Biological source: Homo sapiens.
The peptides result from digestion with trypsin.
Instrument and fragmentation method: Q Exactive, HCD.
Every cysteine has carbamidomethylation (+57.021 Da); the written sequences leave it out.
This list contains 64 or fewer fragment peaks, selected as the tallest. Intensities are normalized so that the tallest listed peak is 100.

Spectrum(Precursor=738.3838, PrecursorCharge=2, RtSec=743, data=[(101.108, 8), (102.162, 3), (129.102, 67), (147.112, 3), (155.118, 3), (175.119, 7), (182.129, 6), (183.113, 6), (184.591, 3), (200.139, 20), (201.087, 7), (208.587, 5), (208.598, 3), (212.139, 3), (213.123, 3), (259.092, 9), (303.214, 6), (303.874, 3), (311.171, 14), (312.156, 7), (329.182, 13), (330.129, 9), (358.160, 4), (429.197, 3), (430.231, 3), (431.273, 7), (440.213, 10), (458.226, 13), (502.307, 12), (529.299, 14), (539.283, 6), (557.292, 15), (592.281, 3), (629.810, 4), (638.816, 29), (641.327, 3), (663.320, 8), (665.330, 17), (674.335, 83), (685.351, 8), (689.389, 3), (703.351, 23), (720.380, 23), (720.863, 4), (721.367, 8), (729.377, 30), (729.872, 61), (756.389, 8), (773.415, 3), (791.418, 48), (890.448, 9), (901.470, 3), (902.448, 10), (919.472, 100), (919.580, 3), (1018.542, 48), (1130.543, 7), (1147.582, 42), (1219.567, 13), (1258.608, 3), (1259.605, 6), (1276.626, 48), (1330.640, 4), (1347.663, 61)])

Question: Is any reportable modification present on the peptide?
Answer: Yes. Modification entry: dioxidation on W8.

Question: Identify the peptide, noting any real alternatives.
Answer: KAEEVQAW(+31.99)AQRK (confidence 90%)

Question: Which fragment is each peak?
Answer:
101.108	a1
129.102	y1-H2O
147.112	y1
182.129	b2-H2O
183.113	b2-NH3
200.139	b2
201.087	int. AE
259.092	int. EE
303.214	y2
311.171	b3-H2O
312.156	b3-NH3
329.182	b3
330.129	int. AEE
358.160	int. EEV
429.197	int. AEEV
430.231	a4
431.273	y3
440.213	b4-H2O
458.226	b4
502.307	y4
529.299	a5
539.283	b5-H2O
557.292	b5
629.810	y10-H2O^2
638.816	y10^2
665.330	b11^2
674.335	y11^2
685.351	b6
703.351	y5-NH3
720.380	y5
729.377	prec-H2O^2
729.872	prec-NH3^2
756.389	b7
791.418	y6
902.448	y7-NH3
919.472	y7
1018.542	y8
1147.582	y9
1258.608	y10-H2O
1259.605	y10-NH3
1276.626	y10
1330.640	y11-NH3
1347.663	y11

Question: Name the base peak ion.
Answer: m/z 919.472 corresponds to y7, i.e. the last 7 residues (QAWAQRK), charge 1+.